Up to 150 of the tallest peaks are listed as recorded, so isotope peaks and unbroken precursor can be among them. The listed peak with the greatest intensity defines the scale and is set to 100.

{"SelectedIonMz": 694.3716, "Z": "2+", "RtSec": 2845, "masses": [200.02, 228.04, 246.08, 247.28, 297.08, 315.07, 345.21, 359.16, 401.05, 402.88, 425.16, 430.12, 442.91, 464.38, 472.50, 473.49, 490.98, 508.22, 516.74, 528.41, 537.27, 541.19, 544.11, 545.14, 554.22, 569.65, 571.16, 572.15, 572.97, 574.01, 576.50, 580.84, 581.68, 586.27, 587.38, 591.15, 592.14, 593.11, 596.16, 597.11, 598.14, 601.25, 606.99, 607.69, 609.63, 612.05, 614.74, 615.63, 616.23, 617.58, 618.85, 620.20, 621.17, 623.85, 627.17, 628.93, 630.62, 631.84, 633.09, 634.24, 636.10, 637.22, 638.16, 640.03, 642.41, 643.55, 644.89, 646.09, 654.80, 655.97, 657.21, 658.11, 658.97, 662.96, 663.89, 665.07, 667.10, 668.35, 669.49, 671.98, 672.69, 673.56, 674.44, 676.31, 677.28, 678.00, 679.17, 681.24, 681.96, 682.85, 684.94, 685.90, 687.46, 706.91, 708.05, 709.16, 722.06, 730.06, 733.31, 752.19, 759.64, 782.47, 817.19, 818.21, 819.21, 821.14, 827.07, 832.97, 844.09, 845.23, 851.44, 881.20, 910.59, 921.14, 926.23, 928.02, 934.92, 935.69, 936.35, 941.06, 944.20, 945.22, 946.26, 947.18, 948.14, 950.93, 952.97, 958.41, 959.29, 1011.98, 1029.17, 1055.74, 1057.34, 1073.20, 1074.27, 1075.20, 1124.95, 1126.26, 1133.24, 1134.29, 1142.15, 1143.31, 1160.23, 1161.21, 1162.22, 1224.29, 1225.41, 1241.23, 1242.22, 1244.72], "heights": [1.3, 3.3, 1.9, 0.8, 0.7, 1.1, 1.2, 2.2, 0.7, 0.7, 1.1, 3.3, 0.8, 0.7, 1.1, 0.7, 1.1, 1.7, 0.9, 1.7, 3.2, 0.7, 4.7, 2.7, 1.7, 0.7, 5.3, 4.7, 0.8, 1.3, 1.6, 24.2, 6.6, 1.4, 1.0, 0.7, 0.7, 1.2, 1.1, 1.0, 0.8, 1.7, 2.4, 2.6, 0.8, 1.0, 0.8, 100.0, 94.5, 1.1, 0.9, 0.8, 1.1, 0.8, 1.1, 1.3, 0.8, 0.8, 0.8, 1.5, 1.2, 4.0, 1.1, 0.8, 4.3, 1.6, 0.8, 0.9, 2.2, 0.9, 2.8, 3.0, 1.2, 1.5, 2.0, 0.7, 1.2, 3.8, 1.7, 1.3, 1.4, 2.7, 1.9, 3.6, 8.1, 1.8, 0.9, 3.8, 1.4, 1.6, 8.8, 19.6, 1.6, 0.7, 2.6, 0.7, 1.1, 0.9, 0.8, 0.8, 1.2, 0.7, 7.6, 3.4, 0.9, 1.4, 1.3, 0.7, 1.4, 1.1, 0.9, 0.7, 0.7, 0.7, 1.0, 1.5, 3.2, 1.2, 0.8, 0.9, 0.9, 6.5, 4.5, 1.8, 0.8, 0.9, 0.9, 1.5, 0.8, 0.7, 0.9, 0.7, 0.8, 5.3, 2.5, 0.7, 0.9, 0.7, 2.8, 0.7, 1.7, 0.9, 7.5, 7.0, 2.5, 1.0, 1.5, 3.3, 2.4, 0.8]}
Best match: NLSQQC[Carbamidomethyl]LNALVK [near certain, 99%]
Mods: carbamidomethylation on C6 | Calculated mass: 1386.7289 Da
Assigned peaks:
| m/z | ion |
|---|---|
| 359.16 | y3 |
| 430.12 | y4 |
| 544.11 | y5 |
| 657.21 | y6 |
| 817.19 | y7 |
| 945.22 | y8 |
| 1073.20 | y9 |
| 537.27 | y9^2 |
| 1160.23 | y10 |
| 580.84 | y10^2 |
| 637.22 | y11^2 |
| 571.16 | b5 |
| 1241.23 | b11 |
| 684.94 | precursor-H2O^2 |
| 818.21 | y7 13C |
| 946.26 | y8 13C |
| 1074.27 | y9 13C |
| 1242.22 | b11 13C |

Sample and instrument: Digestion was done with trypsin. Fragmentation by CID. Fragment masses are of low resolution, good to about 0.5 m/z.